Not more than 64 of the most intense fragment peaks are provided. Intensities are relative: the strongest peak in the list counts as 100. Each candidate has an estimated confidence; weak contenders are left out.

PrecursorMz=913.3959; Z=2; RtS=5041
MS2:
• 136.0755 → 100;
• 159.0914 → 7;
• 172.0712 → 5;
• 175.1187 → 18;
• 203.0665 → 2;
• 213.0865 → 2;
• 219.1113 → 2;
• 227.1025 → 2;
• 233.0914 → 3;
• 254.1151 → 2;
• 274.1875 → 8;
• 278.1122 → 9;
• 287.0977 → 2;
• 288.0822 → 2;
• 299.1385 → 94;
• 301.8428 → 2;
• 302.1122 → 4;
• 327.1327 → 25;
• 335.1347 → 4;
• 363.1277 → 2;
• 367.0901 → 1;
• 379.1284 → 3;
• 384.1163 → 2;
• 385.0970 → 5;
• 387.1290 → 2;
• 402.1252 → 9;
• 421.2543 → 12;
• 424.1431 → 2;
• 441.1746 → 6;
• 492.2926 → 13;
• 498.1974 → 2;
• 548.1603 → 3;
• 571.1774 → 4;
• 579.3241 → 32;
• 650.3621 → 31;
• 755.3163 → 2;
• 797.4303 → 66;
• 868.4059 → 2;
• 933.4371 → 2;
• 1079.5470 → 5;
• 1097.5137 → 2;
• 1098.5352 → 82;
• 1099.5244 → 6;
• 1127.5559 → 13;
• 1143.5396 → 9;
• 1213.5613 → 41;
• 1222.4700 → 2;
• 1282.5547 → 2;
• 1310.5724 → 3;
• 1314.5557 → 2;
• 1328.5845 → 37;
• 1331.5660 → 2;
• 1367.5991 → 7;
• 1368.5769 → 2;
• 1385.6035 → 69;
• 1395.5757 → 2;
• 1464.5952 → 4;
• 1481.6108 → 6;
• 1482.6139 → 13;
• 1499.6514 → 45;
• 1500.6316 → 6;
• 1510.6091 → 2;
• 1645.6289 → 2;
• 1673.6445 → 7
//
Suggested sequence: YYNGN[Deamidated]DWDFASAFVR
How sure: 99%
Close rivals: none in contention
Modifications: deamidation on N5; Intensity explained: 87%; Backbone bonds with an ion: 12 of 14; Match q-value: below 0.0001; From protein: 5-oxoprolinase (SMACR_03136, A0A8S8ZXX1); Residues: 630-644; Taxon: Sordaria macrospora; Precursor neutral mass: 1824.777 Da; Stretches of unproven order: W7-D8
Assigned peaks:
ion	m/z
y1	175.1187
y2	274.1875
y3	421.2543
y4	492.2926
y5	579.3241
y6	650.3621
y7	797.4303
y9	1098.5352
y10	1213.5613
y11	1328.5845
y12	1385.6035
y13	1499.6514
b2	327.1327
b3	441.1746
b4	498.1974
y11-H2O	1310.5724
y12-H2O	1367.5991
y12-NH3	1368.5769
y13-NH3	1482.6139
a2	299.1385
int. NG	172.0712
int. FA	219.1113
int. YN	278.1122
int. NGN[Deamidated]	287.0977
int. GN[Deamidated]D	288.0822
int. DW	302.1122
int. YNG	335.1347
int. NGN[Deamidated]D	402.1252
immonium Y	136.0755
immonium W	159.0914

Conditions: Derived from Sordaria macrospora. The sample: strain: R19027 (wild type); genotype: wild type; genome: PRJNA391581; material: mycelium; time: 7 days; medium: BMM liquid medium; method: trypsin digestion, pH 8. Enzymatic digestion was performed using trypsin.